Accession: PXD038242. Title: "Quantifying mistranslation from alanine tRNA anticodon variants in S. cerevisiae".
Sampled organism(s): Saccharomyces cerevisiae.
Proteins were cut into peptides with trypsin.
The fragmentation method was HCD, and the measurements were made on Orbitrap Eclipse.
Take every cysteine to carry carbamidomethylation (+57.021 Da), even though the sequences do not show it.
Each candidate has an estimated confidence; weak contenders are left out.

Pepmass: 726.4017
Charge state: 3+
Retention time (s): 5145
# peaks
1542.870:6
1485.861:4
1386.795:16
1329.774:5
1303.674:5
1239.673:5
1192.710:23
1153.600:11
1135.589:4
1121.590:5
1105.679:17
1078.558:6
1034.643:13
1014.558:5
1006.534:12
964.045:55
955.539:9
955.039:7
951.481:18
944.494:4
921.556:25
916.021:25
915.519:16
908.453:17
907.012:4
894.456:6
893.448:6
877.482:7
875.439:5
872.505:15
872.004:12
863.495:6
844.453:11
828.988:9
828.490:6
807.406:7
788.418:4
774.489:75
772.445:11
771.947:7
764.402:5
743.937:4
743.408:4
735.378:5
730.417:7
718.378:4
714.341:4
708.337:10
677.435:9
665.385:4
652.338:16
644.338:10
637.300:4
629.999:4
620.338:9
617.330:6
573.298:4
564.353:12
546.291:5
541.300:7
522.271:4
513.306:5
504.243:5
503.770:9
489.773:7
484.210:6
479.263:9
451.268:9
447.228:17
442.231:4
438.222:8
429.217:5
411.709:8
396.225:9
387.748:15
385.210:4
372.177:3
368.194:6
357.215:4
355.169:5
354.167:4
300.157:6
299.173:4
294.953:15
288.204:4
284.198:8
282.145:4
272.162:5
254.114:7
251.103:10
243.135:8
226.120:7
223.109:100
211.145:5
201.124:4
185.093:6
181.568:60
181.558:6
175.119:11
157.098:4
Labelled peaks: {"223.11": "a2", "774.49": "y6", "964.05": "y18^2", "921.56": "y7", "916.02": "y17^2 isotope", "1192.71": "y10", "1105.68": "y9", "1386.80": "y12", "915.52": "y17^2", "387.75": "y6^2", "872.51": "y16^2 isotope", "1034.64": "y8", "872.00": "y16^2", "564.35": "y4", "772.45": "y14^2 isotope", "175.12": "y1", "251.10": "b2", "955.54": "y18-17^2", "451.27": "y3", "828.99": "y15^2 isotope", "677.44": "y5", "541.30": "int. PSSLGV", "771.95": "y14^2", "955.04": "y18-18^2", "863.50": "y16-17^2", "1542.87": "y14", "185.09": "int. PS", "828.49": "y15^2", "1329.77": "y11", "211.15": "int. PL", "272.16": "int. SAL", "442.23": "int. PSSLG", "157.10": "int. GV", "385.21": "int. PSSL", "357.22": "int. SLGV", "1485.86": "y13", "907.01": "y17-17^2", "665.39": "y11^2", "201.12": "int. SL", "288.20": "y2"}
Suggested sequence: SYPSSLGVGHSALFPLIYIR
Conf.: 0.99
Mods: none | Calculated monoisotopic mass: 2176.1681 Da | Precursor error: +7.0 ppm | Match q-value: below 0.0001 | Protein's organism: Saccharomyces cerevisiae | Precursor neutral mass: 2176.183 Da